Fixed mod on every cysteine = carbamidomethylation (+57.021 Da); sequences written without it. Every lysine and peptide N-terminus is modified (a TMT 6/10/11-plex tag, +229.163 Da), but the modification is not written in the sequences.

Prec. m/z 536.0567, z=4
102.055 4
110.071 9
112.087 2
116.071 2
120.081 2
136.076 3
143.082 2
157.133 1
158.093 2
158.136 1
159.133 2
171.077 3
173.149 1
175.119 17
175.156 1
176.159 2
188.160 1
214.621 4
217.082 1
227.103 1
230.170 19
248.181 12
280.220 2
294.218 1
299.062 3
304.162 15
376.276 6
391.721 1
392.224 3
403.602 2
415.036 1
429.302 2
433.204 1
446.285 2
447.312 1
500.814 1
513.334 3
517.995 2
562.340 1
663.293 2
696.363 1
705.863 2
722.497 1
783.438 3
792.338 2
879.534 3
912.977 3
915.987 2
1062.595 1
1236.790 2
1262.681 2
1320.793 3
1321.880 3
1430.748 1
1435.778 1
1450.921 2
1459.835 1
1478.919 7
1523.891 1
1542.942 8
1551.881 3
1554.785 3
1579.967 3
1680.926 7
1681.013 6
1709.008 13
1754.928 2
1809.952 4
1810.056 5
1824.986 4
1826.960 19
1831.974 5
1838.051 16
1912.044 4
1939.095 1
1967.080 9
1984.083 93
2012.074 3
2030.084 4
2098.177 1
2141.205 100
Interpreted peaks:
mz,ion
2141.205,precursor
230.170,cleaved tag
175.119,y_1
1838.051,b_9
304.162,y_2
1709.008,b_8
1967.080,b_10
1478.919,b_6
1681.013,a_8
1810.056,a_9
102.055,imm E
1579.967,b_7
136.076,imm Y
879.534,b_3
1554.785,y_10
663.293,y_5
158.093,y_1-NH3
1262.681,y_8
112.087,imm R-NH3
1450.921,a_6
792.338,y_6
1236.790,b_4
433.204,y_3
1939.095,a_10
722.497,a_2
696.363,y_9++
294.218,b_1++
Candidates, best first:
  KYEKLETEEER - 99%
PTMs: only the fixed ones
Error: -0.3 ppm
Matched intensity: 49%
Bond coverage: 10 of 10
From protein: Beta-adrenergic receptor kinase 1 (GRK2, P25098)
Measured neutral mass: 2140.198 Da
Residues whose order the peaks leave open: none

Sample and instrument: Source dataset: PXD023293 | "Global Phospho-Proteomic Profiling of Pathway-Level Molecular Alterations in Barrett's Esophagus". Sample from Homo sapiens. Sample conditions: material: esophageal biopsy; multiplexed: Barrett's esophagus, paired adjacent normal and non-Barrett's control biopsies. Digested with trypsin. These spectra were measured on Q Exactive HF-X. Peaks come from MaxQuant's processed lists, in which most multiply charged fragments are given as 1+.